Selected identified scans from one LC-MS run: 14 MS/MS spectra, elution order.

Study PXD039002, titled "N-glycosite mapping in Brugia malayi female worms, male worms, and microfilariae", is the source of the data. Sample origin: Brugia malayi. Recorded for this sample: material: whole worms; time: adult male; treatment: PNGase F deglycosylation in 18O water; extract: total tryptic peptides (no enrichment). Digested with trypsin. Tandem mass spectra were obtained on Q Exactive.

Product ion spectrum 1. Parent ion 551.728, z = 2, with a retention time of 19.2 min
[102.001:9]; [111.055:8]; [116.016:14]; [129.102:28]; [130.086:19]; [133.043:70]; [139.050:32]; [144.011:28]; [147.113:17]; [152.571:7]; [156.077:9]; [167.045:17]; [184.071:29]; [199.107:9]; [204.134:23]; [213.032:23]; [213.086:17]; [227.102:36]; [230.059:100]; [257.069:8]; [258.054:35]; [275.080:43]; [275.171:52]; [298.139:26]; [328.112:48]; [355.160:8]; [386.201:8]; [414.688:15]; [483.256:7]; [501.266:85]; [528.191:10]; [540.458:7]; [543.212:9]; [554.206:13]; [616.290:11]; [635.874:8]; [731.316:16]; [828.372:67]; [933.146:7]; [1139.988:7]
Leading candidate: C[Carbamidomethyl]NPDDPEAGK (0.99)
Fragment ions:
501.266  y5
133.043  a1
828.372  y8
275.171  y3
328.112  internal-PDD
275.080  b2
227.102  internal-PE
258.054  b2-NH3
129.102  y1-H2O
298.139  internal-PEA
204.134  y2
130.086  y1-NH3
213.086  internal-PD
147.113  y1
731.316  y7
414.688  y8 2+
554.206  internal-PDDPE
616.290  y6
199.107  internal-PE-CO
543.212  prec-NH3 2+
386.201  y4-H2O
257.069  b2-H2O
355.160  internal-PEAG
483.256  y5-H2O

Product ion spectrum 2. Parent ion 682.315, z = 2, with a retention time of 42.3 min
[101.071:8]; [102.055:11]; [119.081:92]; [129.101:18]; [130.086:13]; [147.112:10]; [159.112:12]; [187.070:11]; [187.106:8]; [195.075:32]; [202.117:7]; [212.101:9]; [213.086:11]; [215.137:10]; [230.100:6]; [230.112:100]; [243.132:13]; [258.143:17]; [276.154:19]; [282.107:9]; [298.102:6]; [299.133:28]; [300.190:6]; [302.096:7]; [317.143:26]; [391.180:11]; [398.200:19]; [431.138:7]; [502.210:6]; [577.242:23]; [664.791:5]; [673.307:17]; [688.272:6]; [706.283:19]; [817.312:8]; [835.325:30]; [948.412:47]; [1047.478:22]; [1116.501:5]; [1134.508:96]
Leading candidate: TQSVIEEGEDEK (0.99)
Fragment ions:
230.112  b2
1134.508  y10
948.412  y8
835.325  y7
299.133  b3-H2O
317.143  b3
577.242  y5
1047.478  y9
706.283  y6
276.154  y2
398.200  b4-H2O
129.101  y1-H2O
258.143  y2-H2O
673.307  prec-H2O 2+
130.086  y1-NH3
243.132  internal-IE
159.112  internal-SV-CO
213.086  b2-NH3
391.180  y3
187.070  internal-EG
102.055  imm E
147.112  y1
215.137  internal-IE-CO
212.101  b2-H2O
817.312  y7-H2O
187.106  internal-SV
101.071  imm Q
431.138  internal-EGED
302.096  internal-GED
202.117  a2
502.210  y4-H2O
688.272  y6-H2O
300.190  internal-SVI
1116.501  y10-H2O

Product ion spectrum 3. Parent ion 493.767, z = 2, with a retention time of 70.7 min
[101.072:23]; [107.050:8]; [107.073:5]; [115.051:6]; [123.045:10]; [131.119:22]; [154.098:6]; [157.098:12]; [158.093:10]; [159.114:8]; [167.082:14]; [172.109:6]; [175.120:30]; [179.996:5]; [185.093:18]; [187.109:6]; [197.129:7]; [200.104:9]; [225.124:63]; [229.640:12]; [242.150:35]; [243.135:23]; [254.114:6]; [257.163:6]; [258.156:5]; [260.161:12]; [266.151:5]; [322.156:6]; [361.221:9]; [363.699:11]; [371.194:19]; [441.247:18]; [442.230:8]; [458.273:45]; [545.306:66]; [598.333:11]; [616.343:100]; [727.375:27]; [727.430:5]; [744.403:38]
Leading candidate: [Acetyl]-SLQASPSVR (0.99)
Fragment ions:
616.343  y6
545.306  y5
225.124  b2-H2O
458.273  y4
744.403  y7
242.150  internal-LQ
175.120  y1
727.375  y7-NH3
243.135  b2
101.072  imm Q
371.194  b3
185.093  internal-SP
441.247  y4-NH3
167.082  internal-SP-H2O
229.640  y4 2+
157.098  internal-SP-CO
363.699  y7-H2O 2+
598.333  y6-H2O
158.093  y1-NH3
200.104  internal-QA
361.221  y3
159.114  internal-SV-CO
442.230  b4
172.109  internal-QA-CO
257.163  y2-NH3
187.109  internal-SV

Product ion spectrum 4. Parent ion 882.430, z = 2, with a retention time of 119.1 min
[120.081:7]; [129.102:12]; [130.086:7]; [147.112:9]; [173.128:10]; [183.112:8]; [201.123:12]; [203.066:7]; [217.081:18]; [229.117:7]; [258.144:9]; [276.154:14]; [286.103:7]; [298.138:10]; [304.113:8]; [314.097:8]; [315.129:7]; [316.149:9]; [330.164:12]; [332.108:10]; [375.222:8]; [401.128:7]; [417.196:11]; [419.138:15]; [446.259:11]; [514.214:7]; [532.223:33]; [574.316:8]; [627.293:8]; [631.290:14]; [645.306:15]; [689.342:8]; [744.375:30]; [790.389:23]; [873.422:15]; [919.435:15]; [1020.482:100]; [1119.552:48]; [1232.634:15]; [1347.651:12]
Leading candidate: LSDTDLVTETDQAVEK (0.99)
Fragment ions:
1020.482  y9
1119.552  y10
532.223  b5
744.375  b7
790.389  y7
217.081  internal-DT
419.138  internal-SDTD
1232.634  y11
645.306  b6
873.422  prec-H2O 2+
919.435  y8
276.154  y2
201.123  b2
330.164  internal-TDL
1347.651  y12
129.102  y1-H2O
417.196  b4
446.259  y4
173.128  a2
298.138  b3-H2O
332.108  internal-DTD
147.112  y1
258.144  y2-H2O
316.149  b3
689.342  y6
574.316  y5
627.293  b6-H2O
304.113  internal-SDT
183.112  b2-H2O
314.097  internal-DTD-H2O
375.222  y3
130.086  y1-NH3
514.214  b5-H2O
229.117  internal-DL
315.129  internal-DQA
203.066  internal-SD
286.103  internal-SDT-H2O

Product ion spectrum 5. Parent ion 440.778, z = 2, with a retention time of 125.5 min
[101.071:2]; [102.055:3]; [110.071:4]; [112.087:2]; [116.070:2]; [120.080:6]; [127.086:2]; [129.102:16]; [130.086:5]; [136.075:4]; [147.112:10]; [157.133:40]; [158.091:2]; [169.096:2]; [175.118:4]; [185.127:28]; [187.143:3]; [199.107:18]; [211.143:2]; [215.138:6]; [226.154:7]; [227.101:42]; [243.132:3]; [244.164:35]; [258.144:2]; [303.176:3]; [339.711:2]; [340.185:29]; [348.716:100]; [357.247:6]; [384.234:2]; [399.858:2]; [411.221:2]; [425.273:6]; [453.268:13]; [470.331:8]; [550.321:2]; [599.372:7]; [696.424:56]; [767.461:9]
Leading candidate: IAPEILPK (0.99)
Fragment ions:
348.716  y6 2+
696.424  y6
227.101  internal-PE
157.133  a2
244.164  y2
340.185  internal-PEI
185.127  b2
199.107  internal-PE-CO
129.102  y1-H2O
453.268  internal-PEIL
147.112  y1
767.461  y7
470.331  y4
599.372  y5
226.154  y2-H2O
215.138  internal-EI-CO
357.247  y3
130.086  y1-NH3
243.132  internal-EI
102.055  imm E
384.234  y7 2+
169.096  internal-AP
339.711  y6-H2O 2+
550.321  internal-PEILP
411.221  b4
211.143  internal-LP

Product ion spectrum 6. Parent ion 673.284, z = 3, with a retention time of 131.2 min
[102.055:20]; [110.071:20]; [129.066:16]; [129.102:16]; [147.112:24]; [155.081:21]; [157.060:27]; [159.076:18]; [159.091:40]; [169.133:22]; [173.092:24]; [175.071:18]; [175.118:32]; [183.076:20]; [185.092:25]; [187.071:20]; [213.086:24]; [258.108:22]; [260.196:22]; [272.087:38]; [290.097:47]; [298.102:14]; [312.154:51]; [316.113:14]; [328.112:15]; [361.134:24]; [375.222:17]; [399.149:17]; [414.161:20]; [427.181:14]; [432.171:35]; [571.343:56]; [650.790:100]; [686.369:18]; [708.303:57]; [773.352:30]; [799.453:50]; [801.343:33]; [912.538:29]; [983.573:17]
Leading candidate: EADTWDPDDSLSATHSDR (0.90)
Fragment ions:
650.790  y12 2+
708.303  y13 2+
159.091  imm W
801.343  y14 2+
175.118  y1
773.352  y7
173.092  a2
183.076  b2-H2O
102.055  a1
110.071  imm H
399.149  b4-H2O
328.112  internal-DPD
316.113  b3
298.102  b3-H2O
Likely also present: SSDAAIIDPVDLK (2+), giving y1 147.112, b2 175.071, y2 260.196, b3 290.097, b4 361.134, y3 375.222, b5 432.171, y5 571.343, y6 686.369, y7 799.453, y8 912.538, y9 983.573

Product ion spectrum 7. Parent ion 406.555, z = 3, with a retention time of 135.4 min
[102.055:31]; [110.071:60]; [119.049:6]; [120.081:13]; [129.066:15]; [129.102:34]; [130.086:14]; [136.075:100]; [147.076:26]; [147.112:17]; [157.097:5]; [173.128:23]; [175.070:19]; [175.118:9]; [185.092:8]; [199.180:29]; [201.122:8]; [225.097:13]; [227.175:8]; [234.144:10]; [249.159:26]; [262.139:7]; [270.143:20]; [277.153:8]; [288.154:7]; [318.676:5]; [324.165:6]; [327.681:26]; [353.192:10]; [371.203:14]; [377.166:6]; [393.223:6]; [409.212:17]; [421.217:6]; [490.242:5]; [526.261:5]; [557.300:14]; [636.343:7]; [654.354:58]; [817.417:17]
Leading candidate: SSIIYPSVHSK (0.99)
Fragment ions:
136.075  imm Y
110.071  imm H
654.354  y6
129.102  y1-H2O
199.180  internal-II-CO
249.159  internal-IY-CO
147.076  a2
327.681  y6 2+
173.128  internal-SI-CO
270.143  b3-H2O
175.070  b2
147.112  y1
817.417  y7
409.212  y7 2+
371.203  y3
130.086  y1-NH3
557.300  y5
225.097  internal-HS
353.192  y3-H2O
234.144  y2
201.122  internal-SI
227.175  internal-II
185.092  internal-PS
277.153  internal-IY
636.343  y6-H2O
288.154  b3
324.165  internal-SVH
421.217  internal-PSVH
157.097  internal-PS-CO
318.676  y6-H2O 2+

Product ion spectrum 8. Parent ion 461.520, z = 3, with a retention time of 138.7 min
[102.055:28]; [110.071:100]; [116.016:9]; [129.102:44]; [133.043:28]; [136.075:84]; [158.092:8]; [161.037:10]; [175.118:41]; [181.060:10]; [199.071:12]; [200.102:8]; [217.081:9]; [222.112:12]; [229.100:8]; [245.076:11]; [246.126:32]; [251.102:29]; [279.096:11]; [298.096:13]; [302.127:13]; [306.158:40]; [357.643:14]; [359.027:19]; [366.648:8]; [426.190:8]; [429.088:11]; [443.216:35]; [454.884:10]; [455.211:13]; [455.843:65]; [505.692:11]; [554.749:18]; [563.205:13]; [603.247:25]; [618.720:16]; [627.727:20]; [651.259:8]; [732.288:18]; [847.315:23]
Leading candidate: KEDYDEC[Carbamidomethyl]HMR (0.99)
Fragment ions:
110.071  imm H
136.075  imm Y
455.843  prec-NH3 3+
175.118  y1
306.158  y2
443.216  y3
251.102  internal-DY-CO
133.043  imm C(cam)
102.055  imm E
603.247  y4
847.315  y6
627.727  y9 2+
732.288  y5
618.720  y9-H2O 2+
357.643  y5-H2O 2+
302.127  y4 2+
298.096  internal-C[Carbamidomethyl]H
563.205  y8 2+
222.112  y3 2+
245.076  internal-ED
505.692  y7 2+
279.096  internal-DY
217.081  internal-ED-CO
651.259  b5
426.190  y3-NH3
158.092  y1-NH3
366.648  y5 2+

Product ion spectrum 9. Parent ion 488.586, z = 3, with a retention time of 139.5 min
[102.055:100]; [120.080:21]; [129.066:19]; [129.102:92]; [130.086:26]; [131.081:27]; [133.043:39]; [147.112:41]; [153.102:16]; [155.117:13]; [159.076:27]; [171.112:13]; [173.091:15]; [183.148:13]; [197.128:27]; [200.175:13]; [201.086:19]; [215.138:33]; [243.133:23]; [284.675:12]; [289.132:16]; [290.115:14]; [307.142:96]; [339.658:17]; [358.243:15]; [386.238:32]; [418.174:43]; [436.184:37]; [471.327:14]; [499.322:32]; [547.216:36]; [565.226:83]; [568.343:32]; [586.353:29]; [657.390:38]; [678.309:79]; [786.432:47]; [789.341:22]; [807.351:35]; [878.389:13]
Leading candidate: KVSALSAELEEC[Carbamidomethyl]K (0.99)
Fragment ions:
102.055  imm E
307.142  y2
129.102  y1-H2O
565.226  y4
678.309  y5
786.432  b8
418.174  y3-H2O
147.112  y1
133.043  imm C(cam)
657.390  b7
436.184  y3
547.216  y4-H2O
807.351  y6
215.138  internal-EL-CO
568.343  b6-H2O
499.322  b5
386.238  b4
586.353  b6
159.076  internal-SA
131.081  internal-SA-CO
130.086  y1-NH3
243.133  internal-EL
789.341  y6-H2O
201.086  internal-AE
339.658  y5 2+
289.132  y2-H2O
358.243  a4
173.091  internal-AE-CO
471.327  a5
290.115  y2-NH3
200.175  a2
878.389  y7
284.675  b6-H2O 2+

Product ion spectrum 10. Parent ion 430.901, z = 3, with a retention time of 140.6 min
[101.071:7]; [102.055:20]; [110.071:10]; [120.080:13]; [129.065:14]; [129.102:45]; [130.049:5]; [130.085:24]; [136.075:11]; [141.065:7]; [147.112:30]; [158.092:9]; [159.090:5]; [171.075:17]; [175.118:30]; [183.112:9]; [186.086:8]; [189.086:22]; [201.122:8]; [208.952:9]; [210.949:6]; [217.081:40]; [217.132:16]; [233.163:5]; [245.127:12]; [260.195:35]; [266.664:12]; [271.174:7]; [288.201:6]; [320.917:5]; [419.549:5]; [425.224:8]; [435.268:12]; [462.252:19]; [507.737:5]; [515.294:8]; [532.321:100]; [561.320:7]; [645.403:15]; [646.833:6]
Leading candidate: KKSEQEVSDLK (0.99)
Fragment ions:
129.102  b2 2+
260.195  y2
147.112  y1
130.085  y1-NH3
102.055  imm E
462.252  y4
425.224  prec-NH3 3+
561.320  y5
101.071  imm Q
507.737  b9-NH3 2+

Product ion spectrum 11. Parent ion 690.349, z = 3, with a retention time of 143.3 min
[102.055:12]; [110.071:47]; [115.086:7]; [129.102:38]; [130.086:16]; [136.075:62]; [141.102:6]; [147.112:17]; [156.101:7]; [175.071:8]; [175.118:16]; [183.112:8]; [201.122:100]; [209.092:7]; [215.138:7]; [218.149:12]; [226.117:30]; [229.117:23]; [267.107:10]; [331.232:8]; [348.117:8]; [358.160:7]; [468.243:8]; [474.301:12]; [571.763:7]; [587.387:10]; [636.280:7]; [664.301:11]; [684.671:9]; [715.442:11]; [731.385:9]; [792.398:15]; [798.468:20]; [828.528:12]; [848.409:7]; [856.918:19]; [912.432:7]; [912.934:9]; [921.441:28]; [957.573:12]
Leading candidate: DSYNKPSNVHEPQIELAK (0.90)
Fragment ions:
201.122  y2-NH3
136.075  imm Y
110.071  imm H
129.102  y1-H2O
226.117  internal-PQ
798.468  y7
147.112  y1
130.086  y1-NH3
102.055  imm E
218.149  y2
664.301  internal-PSNVHE
267.107  internal-HE
684.671  prec-NH3 3+
731.385  y13 2+
468.243  internal-EPQI
175.071  a2
348.117  b3-H2O
331.232  y3
636.280  b11 2+
571.763  b10 2+
Likely also present: DLEENNM[Oxidation]NHELQISVLR (3+), giving y1 175.118, b2 229.117, b3 358.160, y4 474.301, y5 587.387, y6 715.442, y7 828.528, y8 957.573

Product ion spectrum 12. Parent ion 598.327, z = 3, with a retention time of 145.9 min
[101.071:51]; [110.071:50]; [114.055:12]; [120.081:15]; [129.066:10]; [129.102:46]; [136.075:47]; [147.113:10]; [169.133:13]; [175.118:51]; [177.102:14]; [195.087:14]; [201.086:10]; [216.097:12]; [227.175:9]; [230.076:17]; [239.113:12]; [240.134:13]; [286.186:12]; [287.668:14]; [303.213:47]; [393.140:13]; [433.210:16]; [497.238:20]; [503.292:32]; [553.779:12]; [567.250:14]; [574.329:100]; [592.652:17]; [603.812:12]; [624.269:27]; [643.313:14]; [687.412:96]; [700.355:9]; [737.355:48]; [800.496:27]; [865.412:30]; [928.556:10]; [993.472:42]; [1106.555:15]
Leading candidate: [Acetyl]-ASQTHGIQQLLAAEKR (0.99)
Fragment ions:
574.329  y5
687.412  y6
101.071  imm Q
175.118  y1
110.071  imm H
737.355  b7
303.213  y2
993.472  b9
503.292  y4
865.412  b8
624.269  b6
800.496  y7
497.238  b9 2+
592.652  prec-NH3 3+
433.210  b8 2+
1106.555  b10
287.668  y5 2+
567.250  b5
195.087  internal-HG
239.113  internal-TH
553.779  b10 2+
216.097  internal-SQ
114.055  b1
286.186  y2-NH3
928.556  y8
201.086  b2
227.175  internal-LL

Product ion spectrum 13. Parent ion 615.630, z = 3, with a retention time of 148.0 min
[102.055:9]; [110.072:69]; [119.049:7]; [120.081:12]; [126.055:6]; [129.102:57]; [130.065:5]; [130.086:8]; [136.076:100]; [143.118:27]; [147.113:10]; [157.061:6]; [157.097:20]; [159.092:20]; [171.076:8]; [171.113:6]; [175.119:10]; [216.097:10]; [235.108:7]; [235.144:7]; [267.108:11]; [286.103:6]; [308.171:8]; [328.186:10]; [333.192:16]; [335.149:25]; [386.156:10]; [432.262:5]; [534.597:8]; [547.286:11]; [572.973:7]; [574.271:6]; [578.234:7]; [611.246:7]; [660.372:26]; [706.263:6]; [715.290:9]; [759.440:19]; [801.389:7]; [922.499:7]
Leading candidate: GVTSDNYDAYVIDVWK (0.99)
Fragment ions:
136.076  imm Y
129.102  a2
660.372  y5
159.092  imm W
157.097  b2
759.440  y6
333.192  y2
547.286  y4
328.186  internal-VID
147.113  y1
130.086  y1-NH3
922.499  y7
235.108  internal-AY
432.262  y3

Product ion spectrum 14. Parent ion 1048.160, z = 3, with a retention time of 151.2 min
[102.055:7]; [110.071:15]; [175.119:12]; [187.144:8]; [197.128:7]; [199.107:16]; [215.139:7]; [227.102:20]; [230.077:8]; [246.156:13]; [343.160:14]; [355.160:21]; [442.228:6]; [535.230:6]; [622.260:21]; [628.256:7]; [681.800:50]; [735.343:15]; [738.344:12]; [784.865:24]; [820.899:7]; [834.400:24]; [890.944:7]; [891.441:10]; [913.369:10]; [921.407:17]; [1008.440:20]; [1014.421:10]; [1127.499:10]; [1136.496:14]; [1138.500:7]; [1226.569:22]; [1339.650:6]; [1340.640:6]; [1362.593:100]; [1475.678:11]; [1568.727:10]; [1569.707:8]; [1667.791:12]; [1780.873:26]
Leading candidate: ITEEDGMHTLVLNDVLPEQSGEISC[Carbamidomethyl]EAR (0.99)
Fragment ions:
1362.593  y12
681.800  y12 2+
1780.873  b16
784.865  b14 2+
834.400  b15 2+
1226.569  b11
355.160  internal-PEQ
622.260  y5
1008.440  y9
227.102  internal-PE
921.407  y8
199.107  internal-PE-CO
735.343  y6
110.071  imm H
1136.496  y10
343.160  internal-LND
246.156  y2
738.344  y13 2+
1667.791  b15
175.119  y1
1475.678  y13
913.369  b8
1014.421  b9
1127.499  b10
891.441  b16 2+ isotope
1568.727  b14
230.077  internal-ND
187.144  a2
197.128  b2-H2O
890.944  b16 2+
628.256  internal-PEQSGE
102.055  imm E
215.139  b2
535.230  y4
442.228  internal-VLND
1339.650  b12